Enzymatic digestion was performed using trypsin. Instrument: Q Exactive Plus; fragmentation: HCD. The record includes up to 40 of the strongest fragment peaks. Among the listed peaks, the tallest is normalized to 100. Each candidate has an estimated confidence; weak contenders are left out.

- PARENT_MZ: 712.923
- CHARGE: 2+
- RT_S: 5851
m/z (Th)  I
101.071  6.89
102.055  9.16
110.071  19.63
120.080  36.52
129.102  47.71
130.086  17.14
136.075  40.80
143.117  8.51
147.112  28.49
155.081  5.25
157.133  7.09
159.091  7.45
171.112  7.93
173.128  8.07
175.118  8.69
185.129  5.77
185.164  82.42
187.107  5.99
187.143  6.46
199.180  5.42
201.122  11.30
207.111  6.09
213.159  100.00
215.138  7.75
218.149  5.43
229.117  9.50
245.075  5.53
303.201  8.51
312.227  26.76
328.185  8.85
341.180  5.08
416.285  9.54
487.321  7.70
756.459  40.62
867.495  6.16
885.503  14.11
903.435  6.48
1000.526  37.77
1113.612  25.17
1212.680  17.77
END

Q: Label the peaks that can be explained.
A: 102.055: imm. E, 129.102: y1-H2O, 130.086: y1-NH3, 143.117: LG-CO internal, 147.112: y1, 157.133: AL-CO internal, 171.112: LG internal, 185.129: AL internal, 185.164: a2, 201.122: LD-CO internal, 213.159: b2, 229.117: LD internal, 245.075: DE internal, 303.201: y3, 312.227: b3, 328.185: VLD internal, 341.180: PTAA internal, 416.285: y4, 487.321: y5, 756.459: y8, 885.503: y9, 1000.526: y10, 1113.612: y11, 1212.680: y12

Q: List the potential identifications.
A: VIVLDEPTAALGVK
Estimated confidence: 99%
Alternative assignments: none in contention

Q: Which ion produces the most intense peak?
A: m/z 213.159 is assigned as b2, that is, the first 2 residues (VI), charge 1+.

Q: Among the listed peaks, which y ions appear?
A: y1, y3, y4, y5, y8, y9, y10, y11 and y12.

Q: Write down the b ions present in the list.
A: b2 and b3.